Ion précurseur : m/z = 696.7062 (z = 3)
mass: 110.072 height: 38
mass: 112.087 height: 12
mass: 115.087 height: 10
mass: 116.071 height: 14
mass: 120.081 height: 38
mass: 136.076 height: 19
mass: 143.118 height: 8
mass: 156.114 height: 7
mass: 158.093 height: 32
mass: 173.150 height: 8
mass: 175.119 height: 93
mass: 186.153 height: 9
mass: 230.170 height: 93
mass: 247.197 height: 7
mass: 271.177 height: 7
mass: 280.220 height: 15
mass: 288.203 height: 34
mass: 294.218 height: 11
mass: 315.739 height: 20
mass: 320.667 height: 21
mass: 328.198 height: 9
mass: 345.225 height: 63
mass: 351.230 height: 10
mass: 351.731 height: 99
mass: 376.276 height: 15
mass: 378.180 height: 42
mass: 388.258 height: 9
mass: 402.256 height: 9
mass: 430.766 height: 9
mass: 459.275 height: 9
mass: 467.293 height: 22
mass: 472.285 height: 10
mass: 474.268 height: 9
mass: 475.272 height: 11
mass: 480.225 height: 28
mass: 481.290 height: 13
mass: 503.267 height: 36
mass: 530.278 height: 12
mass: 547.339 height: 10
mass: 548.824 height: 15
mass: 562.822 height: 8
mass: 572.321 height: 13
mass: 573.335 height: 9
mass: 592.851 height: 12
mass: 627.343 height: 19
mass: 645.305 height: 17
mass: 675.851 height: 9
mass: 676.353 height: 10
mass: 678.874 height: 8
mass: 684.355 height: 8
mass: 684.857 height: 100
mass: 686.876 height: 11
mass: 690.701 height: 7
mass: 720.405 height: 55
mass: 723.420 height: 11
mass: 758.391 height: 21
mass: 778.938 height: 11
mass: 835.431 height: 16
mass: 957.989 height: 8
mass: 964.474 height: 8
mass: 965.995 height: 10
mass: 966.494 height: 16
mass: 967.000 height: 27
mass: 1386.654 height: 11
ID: (tmt)-K(tmt)DTGTYEDFVEGLR [99%]
Modified residues: a TMT 6/10/11-plex tag on the N-terminus and a TMT 6/10/11-plex tag on K1; Formula: C87[13C]8H148N20[15N]2O30; Mass error: +1.3 ppm; Intensity explained: 61%; Protein's organism: Mus musculus; Neutral mass: 2087.097 Da; Order not fixed by the main ion series: none
Assignments: 175.119 [y1], 288.203 [y2], 345.225 [y3], 474.268 [y4], 573.335 [y5], 720.405 [y6], 835.431 [y7], 964.474 [y8], 1386.654 [y12], 294.218 [b1(2+)], 351.731 [b2(2+)], 402.256 [b3(2+)], 430.766 [b4(2+)], 481.290 [b5(2+)], 562.822 [b6(2+)], 627.343 [b7(2+)], 684.857 [b8(2+)], 758.391 [b9(2+)], 158.093 [y1-17], 271.177 [y2-17], 328.198 [y3-17], 472.285 [b5-18(2+)], 675.851 [b8-18(2+)], 690.701 [parent-18(3+)], 112.087 [immonium R-17], 120.081 [immonium F], 136.076 [immonium Y], 230.170 [cleaved tag], 676.353 [b8-18(2+) 13C]

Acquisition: The sample derives from Mus musculus. Conditions of this sample: strain: C57BL/6 background; material: tibialis anterior muscle; health: mixed: healthy and Duchenne muscular dystrophy models; time: 16 weeks of age; multiplexed genotypes: wild type, mdx, mdx52 (3 mice each); fraction: IEF fraction 35. Digestion was done with trypsin. Fragmentation was carried out by HCD, with Q Exactive as the instrument.